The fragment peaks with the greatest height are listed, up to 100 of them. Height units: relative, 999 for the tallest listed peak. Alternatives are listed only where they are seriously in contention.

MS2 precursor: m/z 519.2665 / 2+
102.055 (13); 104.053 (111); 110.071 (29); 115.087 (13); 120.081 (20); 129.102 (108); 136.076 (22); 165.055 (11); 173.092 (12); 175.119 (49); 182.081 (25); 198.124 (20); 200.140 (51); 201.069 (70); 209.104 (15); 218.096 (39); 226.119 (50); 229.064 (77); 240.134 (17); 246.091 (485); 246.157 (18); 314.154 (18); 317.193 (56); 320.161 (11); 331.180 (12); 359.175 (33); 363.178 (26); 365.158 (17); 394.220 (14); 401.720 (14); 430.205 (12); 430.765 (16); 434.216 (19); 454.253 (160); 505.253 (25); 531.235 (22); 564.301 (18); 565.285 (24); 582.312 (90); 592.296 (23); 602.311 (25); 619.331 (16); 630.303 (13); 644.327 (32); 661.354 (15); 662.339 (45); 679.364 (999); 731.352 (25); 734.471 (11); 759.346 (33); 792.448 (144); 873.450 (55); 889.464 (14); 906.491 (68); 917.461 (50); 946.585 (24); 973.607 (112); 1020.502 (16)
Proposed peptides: {"MNLPQHAAR": "99%"}
Chemical formula: C43H72N16O12S; Calculated monoisotopic mass: 1036.5236 Da; Precursor error: -5.0 ppm; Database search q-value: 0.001; Cleavage: one end was not made by the enzyme; Stretches of unproven order: none
Fragment matches:
175.119 → y1
246.157 → y2
317.193 → y3
454.253 → y4
582.312 → y5
679.364 → y6
792.448 → y7
906.491 → y8
246.091 → b2
359.175 → b3
565.285 → y5-17
662.339 → y6-17
889.464 → y8-17
229.064 → b2-17
218.096 → a2
331.180 → a3
198.124 → int(PQ-28)
209.104 → int(HA)
226.119 → int(PQ)
363.178 → int(PQH)
434.216 → int(PQHA)
505.253 → int(PQHAA)
104.053 → imm. M
110.071 → imm. H

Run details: Sample origin: Caenorhabditis elegans. Sample conditions: strain: syp-4::ha(ie29); gfp::cosa-1(meIs8); genotype: HA-tagged SYP-4, GFP-tagged COSA-1; material: meiotic nuclei from germline; time: young adult (48 hours after L1); medium: peptone-enriched nematode growth medium with E. coli OP50; treatment: bait: anti-HA antibody (SYP-4::HA); extract: anti-HA immunoprecipitation, in-gel digestion. Enzyme used for proteolysis: chymotrypsin.